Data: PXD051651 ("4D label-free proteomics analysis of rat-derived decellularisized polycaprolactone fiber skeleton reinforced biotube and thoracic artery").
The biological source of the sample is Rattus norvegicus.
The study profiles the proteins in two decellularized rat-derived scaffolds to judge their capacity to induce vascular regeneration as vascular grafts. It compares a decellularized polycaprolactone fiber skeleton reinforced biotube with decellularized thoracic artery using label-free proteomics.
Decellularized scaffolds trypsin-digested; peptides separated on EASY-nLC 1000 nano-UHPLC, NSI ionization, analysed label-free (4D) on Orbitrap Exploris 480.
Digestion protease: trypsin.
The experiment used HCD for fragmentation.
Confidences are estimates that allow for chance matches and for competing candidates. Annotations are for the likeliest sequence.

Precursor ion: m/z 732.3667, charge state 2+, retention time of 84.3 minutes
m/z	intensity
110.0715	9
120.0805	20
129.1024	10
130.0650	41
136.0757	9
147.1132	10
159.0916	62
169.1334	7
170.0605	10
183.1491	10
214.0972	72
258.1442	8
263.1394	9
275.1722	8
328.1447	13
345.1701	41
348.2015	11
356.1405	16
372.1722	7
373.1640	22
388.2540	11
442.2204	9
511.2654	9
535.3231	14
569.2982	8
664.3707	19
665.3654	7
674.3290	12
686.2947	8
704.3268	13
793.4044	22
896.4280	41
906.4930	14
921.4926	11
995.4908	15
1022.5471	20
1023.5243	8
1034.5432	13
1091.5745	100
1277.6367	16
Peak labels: 147.1132: y1+ +K, 275.1722: y2+ +Q, 388.2540: y3+ +I, 535.3231: y4+ +F, 664.3707: y5+ +E, 793.4044: y6+ +E, 906.4930: y7+ +I, 1034.5432: y9+ +GA, 1091.5745: y10+ +G, 1277.6367: y11+ +W, 373.1640: b2+ +WW, 129.1024: y1-H2O+, 258.1442: y2-NH3+, 345.1701: a2+, 120.0805: imm(F), 159.0916: imm(W)
Possible sequences:
#1 WWGGAIEEFIQK - confident
Formula: C71H98N16O18; Theoretical neutral mass: 1462.7245 Da; Error: -3.9 ppm; Matched intensity: 51%; Cleavages seen: 10 of 11; Protein's organism: Rattus norvegicus; Observed mass: 1462.719 Da; Residues the ladder does not order: G4-A5